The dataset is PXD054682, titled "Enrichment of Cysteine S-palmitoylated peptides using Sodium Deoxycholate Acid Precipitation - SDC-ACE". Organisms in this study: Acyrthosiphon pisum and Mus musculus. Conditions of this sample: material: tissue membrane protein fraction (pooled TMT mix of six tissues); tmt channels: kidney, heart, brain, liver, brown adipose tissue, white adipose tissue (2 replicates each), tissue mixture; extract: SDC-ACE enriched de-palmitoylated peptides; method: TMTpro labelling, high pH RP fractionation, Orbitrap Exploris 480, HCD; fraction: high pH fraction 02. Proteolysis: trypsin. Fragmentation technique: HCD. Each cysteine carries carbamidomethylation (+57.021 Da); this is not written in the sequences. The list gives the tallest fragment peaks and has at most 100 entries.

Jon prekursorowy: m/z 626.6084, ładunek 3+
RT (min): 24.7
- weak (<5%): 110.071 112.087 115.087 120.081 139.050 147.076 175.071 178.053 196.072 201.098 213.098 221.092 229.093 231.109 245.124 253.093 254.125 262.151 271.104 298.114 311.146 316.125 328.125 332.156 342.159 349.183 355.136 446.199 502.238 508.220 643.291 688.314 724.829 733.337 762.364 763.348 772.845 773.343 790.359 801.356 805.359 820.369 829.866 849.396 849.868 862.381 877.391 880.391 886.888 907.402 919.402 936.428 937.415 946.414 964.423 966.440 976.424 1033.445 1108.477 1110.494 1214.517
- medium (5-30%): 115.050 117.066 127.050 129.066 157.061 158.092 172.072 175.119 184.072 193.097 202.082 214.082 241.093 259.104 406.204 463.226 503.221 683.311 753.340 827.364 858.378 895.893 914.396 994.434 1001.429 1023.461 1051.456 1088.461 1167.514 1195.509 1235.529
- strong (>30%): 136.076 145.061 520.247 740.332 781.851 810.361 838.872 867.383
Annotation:
175.119,y1 +R
262.151,y2 +S
349.183,y3 +S
406.204,y4 +G
463.226,y5 +G
520.247,y6 +G
683.311,y7 +Y
342.159,y7^2
740.332,y8 +G
827.364,y9 +S
914.396,y10 +S
1001.429,y11 +S
1088.461,y12 +S
1235.529,y13 +F
724.829,y15^2 +GR
753.340,y16^2 +G
781.851,y17^2 +G
810.361,y18^2 +G
838.872,y19^2 +G
867.383,y20^2 +G
895.893,y21^2 +G
145.061,b2 +SG
202.082,b3 +G
259.104,b4 +G
316.125,b5 +G
643.291,b9
790.359,b10 +F
877.391,b11 +S
964.423,b12 +S
1051.456,b13 +S
1195.509,b15 +SG
158.092,y1-17
245.124,y2-17
332.156,y3-17
446.199,y5-17
502.238,y6-18
503.221,y6-17
772.845,y17-18^2
801.356,y18-18^2
829.866,y19-18^2
858.378,y20-18^2
886.888,y21-18^2
127.050,b2-18
184.072,b3-18
241.093,b4-18
298.114,b5-18
355.136,b6-18
946.414,b12-18
1033.445,b13-18
117.066,a2
231.109,a4
762.364,a10
849.396,a11
936.428,a12
1023.461,a13
1167.514,a15
115.050,internal-GG
147.076,internal-SS-28
157.061,internal-SS-18
172.072,internal-GGG
175.071,internal-SS
193.097,internal-GY-28
221.092,internal-GY
229.093,internal-GGGG
112.087,imm. R-17
120.081,imm. F
136.076,imm. Y
773.343,y17-18^2 iso1
Top hit: SGGGGGGGRFSSSSGYGGGSSR
How sure: near certain
Competing matches: n/a
Modified residues: none | Precursor error: -0.8 ppm | Share of listed intensity explained: 90% | Bonds covered: 20 of 21 | From protein: Keratin, type I cytoskeletal 9 (KRT9, P35527) | Protein's organism: Homo sapiens | Order taken from the database: G8-R9